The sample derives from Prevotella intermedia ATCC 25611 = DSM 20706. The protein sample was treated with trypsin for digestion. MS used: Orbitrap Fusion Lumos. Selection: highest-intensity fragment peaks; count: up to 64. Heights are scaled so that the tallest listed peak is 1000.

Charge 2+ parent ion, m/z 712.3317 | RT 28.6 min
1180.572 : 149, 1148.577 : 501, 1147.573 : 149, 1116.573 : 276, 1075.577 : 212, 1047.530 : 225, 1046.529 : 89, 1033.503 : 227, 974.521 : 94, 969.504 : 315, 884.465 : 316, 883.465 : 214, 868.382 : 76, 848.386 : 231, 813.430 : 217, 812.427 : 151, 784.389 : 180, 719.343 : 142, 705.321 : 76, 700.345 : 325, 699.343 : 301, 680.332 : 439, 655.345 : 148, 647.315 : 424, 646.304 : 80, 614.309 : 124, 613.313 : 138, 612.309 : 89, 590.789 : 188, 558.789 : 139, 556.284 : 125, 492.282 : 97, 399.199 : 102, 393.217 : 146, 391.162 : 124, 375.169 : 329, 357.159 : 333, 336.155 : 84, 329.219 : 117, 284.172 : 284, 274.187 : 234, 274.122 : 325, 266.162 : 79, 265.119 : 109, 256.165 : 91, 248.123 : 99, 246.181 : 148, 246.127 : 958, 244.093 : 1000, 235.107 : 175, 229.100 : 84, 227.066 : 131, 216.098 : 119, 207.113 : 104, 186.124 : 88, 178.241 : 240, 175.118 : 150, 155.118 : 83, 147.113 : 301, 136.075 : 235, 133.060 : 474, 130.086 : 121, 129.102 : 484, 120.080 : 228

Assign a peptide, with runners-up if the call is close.
DQFGKEYYM(ox)VK [0.99]

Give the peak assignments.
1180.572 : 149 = y9, 1148.577 : 501 = unknown, 1147.573 : 149 = unknown, 1116.573 : 276 = y9-CH4SO, 1075.577 : 212 = unknown, 1047.530 : 225 = unknown, 1046.529 : 89 = unknown, 1033.503 : 227 = y8, 974.521 : 94 = unknown, 969.504 : 315 = y8-CH4SO, 884.465 : 316 = unknown, 883.465 : 214 = unknown, 868.382 : 76 = b7, 848.386 : 231 = y6, 813.430 : 217 = unknown, 812.427 : 151 = unknown, 784.389 : 180 = y6-CH4SO, 719.343 : 142 = y5, 705.321 : 76 = b6, 700.345 : 325 = unknown, 699.343 : 301 = unknown, 680.332 : 439 = prec-CH4SO^2+, 655.345 : 148 = y5-CH4SO, 647.315 : 424 = unknown, 646.304 : 80 = y10-NH3^2+, 614.309 : 124 = unknown, 613.313 : 138 = unknown, 612.309 : 89 = unknown, 590.789 : 188 = y9^2+, 558.789 : 139 = y9-CH4SO^2+, 556.284 : 125 = y4, 492.282 : 97 = y4-CH4SO, 399.199 : 102 = unknown, 393.217 : 146 = y3, 391.162 : 124 = b3, 375.169 : 329 = unknown, 357.159 : 333 = unknown, 336.155 : 84 = unknown, 329.219 : 117 = y3-CH4SO, 284.172 : 284 = unknown, 274.187 : 234 = unknown, 274.122 : 325 = unknown, 266.162 : 79 = unknown, 265.119 : 109 = unknown, 256.165 : 91 = unknown, 248.123 : 99 = unknown, 246.181 : 148 = y2, 246.127 : 958 = unknown, 244.093 : 1000 = b2, 235.107 : 175 = unknown, 229.100 : 84 = unknown, 227.066 : 131 = b2-NH3, 216.098 : 119 = a2, 207.113 : 104 = unknown, 186.124 : 88 = unknown, 178.241 : 240 = unknown, 175.118 : 150 = unknown, 155.118 : 83 = unknown, 147.113 : 301 = y1, 136.075 : 235 = Y immonium, 133.060 : 474 = unknown, 130.086 : 121 = y1-NH3, 129.102 : 484 = y1-H2O, 120.080 : 228 = F immonium
Apparently also in the isolation window: C(cam)LTYAISGGVDHK, charge 2, m/z 710.85; its peaks: 274.122 b2 | 284.172 y2 | 375.169 b3 | 399.199 y3 | 612.309 y6 | 699.343 y7 | 812.427 y8 | 883.465 y9 | 1046.529 y10 | 1147.573 y11